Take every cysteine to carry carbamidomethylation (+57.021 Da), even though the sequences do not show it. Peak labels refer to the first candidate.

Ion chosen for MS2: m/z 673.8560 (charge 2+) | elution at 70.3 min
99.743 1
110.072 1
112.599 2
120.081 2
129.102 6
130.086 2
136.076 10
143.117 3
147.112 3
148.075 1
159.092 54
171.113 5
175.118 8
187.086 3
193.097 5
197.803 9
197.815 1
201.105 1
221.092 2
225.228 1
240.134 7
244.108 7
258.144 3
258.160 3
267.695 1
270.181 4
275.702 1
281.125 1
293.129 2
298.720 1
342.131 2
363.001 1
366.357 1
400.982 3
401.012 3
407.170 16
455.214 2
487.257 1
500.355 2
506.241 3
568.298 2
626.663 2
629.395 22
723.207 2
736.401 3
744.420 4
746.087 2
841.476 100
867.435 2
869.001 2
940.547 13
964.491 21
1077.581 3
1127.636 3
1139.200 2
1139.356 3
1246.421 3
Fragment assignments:
ion	m/z
immonium Y	136.076
immonium W	159.092
y1	175.118
a2	193.097
b2	221.092
int. GW	244.108
int. PDE	342.131
b3	407.170
int. PDEL	455.214
y4	500.355
b4	506.241
int. PDELL	568.298
y5	629.395
y6	744.420
y7	841.476
y8	940.547
Ranked matches:
* YGWVPDELLVR - 0.99
Modified residues: none
Molecular formula: C64H95N15O17
Bond coverage: 7 of 10
Order not fixed by the main ion series: Y1-G2, L8-V10
Likely co-fragmented peptide: GIVLPMSVEFVR (2+, m/z 673.88): b2 171.113, b3 270.181, y6 736.401, y7 867.435, y8 964.491

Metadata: The material is from Schistosoma mansoni. Recorded for this sample: material: esophageal fragment of adult worm; time: adult, 45 days after mouse infection. Protein digestion was performed with trypsin. Data acquired on Q Exactive HF.